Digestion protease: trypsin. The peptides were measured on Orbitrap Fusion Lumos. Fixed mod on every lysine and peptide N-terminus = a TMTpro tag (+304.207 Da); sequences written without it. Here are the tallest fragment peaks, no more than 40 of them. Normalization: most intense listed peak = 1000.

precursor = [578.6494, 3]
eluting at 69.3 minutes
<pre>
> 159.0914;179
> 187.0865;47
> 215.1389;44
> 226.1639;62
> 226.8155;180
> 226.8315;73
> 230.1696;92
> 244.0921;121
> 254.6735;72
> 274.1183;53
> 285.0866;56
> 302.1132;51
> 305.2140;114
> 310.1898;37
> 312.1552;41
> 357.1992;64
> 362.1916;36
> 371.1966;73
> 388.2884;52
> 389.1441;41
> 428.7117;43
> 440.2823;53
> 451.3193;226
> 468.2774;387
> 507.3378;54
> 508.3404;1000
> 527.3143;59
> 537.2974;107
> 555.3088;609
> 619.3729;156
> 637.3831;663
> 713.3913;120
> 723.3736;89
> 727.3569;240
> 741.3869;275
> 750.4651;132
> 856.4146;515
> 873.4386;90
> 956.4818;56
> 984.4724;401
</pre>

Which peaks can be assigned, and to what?
508.3404: y(2) | 637.3831: y(3) | 555.3088: b(2) | 856.4146: b(4) | 984.4724: b(5) | 468.2774: b(1) | 741.3869: b(3) | 451.3193: y(1) | 159.0914: imm W | 619.3729: y(3)-H2O | 750.4651: y(4) | 244.0921: int DQ | 713.3913: a(3) | 305.2140: intact tag | 537.2974: b(2)-H2O | 723.3736: b(3)-H2O | 254.6735: y(2)²⁺ | 226.1639: y(1)²⁺ | 527.3143: a(2) | 956.4818: a(5) | 274.1183: int SW | 440.2823: a(1) | 302.1132: int WD | 389.1441: int SWD | 310.1898: y(3)-H2O²⁺

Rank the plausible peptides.
1. YSWDQLEGK, 99%